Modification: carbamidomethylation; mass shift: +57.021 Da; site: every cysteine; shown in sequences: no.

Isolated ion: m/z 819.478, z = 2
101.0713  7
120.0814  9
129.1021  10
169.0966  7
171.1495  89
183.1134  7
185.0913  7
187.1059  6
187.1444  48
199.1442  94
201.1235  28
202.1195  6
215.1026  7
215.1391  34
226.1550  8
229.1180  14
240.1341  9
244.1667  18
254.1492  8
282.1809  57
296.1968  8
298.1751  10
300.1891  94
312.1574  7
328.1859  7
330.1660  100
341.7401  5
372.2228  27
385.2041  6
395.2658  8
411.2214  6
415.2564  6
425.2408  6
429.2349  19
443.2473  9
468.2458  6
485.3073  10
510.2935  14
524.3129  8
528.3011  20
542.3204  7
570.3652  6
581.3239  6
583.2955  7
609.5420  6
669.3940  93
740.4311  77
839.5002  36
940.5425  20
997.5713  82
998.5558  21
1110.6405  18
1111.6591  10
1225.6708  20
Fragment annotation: 244.1667 y_2 +PK, 372.2228 y_4 +AG, 485.3073 y_5 +L, 669.3940 y_7 +PS, 740.4311 y_8 +A, 839.5002 y_9 +V, 940.5425 y_10 +T, 997.5713 y_11 +G, 1110.6405 y_12 +L, 1225.6708 y_13 +D, 199.1442 b_2 +VV, 300.1891 b_3 +T, 528.3011 b_5 +LD, 129.1021 y_1-H2O, 226.1550 y_2-H2O, 282.1809 b_3-H2O, 395.2658 b_4-H2O, 510.2935 b_5-H2O, 171.1495 a_2, 169.0966 internal AP, 183.1134 internal VT-H2O, 185.0913 internal PS, 187.1444 internal TL-CO, 201.1235 internal VT, 215.1391 internal TL, 229.1180 internal LD, 298.1751 internal PSL, 312.1574 internal TLD-H2O, 330.1660 internal TLD, 429.2349 internal VTLD, 443.2473 internal TLDL
Interpretation: VVTLDLGTVAPSLAGPK
Estimated probability: 99%
PTMs: none
Molecular formula: C74H128N18O23
Calculated mass: 1636.9400 Da
Matched intensity: 86%
Bond coverage: 12 of 16
Protein match: Aconitate hydratase (acnA, Q0K8F1)
Residues: 360-376
Organism: Cupriavidus necator
Measured neutral mass: 1636.941 Da
Residues whose order the peaks leave open: P11-S12, A14-G15, P16-K17

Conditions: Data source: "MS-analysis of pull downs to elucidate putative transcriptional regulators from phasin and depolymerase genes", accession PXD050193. Derived from Cupriavidus necator H16. Experimental condition: strain: Re2058/pCB113 (derived from H16); material: promoter pull-down eluate from crude protein extract; medium: mineral salts medium with canola oil and urea; treatment: promoter DNA pull-down. Enzyme: trypsin. The instrument used was Q Exactive HF. Peaks come from MaxQuant's processed lists, in which most multiply charged fragments are given as 1+.